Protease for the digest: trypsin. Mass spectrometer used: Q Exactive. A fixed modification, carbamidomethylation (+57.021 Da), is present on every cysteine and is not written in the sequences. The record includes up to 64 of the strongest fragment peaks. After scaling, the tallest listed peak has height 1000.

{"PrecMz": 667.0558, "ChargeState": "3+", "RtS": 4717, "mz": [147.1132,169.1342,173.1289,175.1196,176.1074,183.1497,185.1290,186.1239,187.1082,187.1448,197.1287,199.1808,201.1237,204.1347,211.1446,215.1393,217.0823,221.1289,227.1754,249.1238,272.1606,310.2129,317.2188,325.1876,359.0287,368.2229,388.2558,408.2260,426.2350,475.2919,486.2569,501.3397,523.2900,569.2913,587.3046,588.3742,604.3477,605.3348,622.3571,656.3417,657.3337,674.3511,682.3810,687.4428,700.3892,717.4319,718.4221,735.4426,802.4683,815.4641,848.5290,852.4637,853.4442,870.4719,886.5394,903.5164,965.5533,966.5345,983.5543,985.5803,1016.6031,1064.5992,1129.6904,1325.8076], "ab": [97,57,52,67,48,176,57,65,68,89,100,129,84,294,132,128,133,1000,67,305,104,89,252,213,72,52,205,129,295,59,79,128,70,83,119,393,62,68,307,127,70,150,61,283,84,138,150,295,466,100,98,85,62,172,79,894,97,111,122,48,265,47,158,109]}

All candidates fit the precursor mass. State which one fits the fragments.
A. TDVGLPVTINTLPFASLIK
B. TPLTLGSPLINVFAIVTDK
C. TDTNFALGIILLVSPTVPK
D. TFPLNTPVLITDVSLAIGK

D fits best.

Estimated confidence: 99%
Explained peaks: 221.1289: a2; 903.5164: y9; 802.4683: y8; 588.3742: y6; 622.3571: int PLNTPV; 249.1238: b2; 426.2350: int PLNT; 204.1347: y2; 687.4428: y7; 1016.6031: y10; 317.2188: y3; 325.1876: int PLN; 388.2558: y4; 183.1497: int PL-CO; 870.4719: b8; 1129.6904: y11; 674.3511: b6; 217.0823: int TD; 211.1446: int PL; 199.1808: int LI-CO; 215.1393: int IT; 501.3397: y5; 656.3417: b6-H2O; 983.5543: b9; 966.5345: b9-NH3; 1325.8076: y13; 272.1606: int SLA; 197.1287: int PV; 147.1132: y1; 965.5533: b9-H2O; 310.2129: int PVL; 187.1448: int IT-CO; 852.4637: b8-H2O; 201.1237: int SL; 523.2900: int PLNTP; 657.3337: b6-H2O 13C; 187.1082: y2-NH3; 227.1754: int LI; 186.1239: y2-H2O; 853.4442: b8-NH3; 169.1342: int PV-CO; 185.1290: int LA; 173.1289: int SL-CO